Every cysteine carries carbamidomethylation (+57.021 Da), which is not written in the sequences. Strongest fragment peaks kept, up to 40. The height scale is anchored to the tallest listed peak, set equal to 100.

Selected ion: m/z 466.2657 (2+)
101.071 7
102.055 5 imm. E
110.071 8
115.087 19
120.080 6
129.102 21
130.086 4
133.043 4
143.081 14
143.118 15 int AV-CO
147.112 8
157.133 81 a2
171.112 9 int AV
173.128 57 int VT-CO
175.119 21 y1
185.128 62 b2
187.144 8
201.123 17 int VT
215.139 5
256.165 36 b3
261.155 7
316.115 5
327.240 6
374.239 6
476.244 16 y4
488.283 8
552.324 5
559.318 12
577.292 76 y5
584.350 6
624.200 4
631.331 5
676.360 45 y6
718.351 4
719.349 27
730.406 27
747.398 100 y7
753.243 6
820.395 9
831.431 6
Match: ALAVTTAER
ID confidence: near certain
Modifications: none
Mass error: +3.6 ppm
Cleavages seen: 5 of 8
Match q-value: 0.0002
Likely co-fragmented peptide: LTCAAIER (2+), giving 215.139 (b2); 488.283 (y4); 559.318 (y5); 719.349 (y6); 820.395 (y7)

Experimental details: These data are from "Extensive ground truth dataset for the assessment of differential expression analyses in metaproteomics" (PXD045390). Protease used: trypsin. Precursors were fragmented using HCD; instrument: Orbitrap Exploris 480.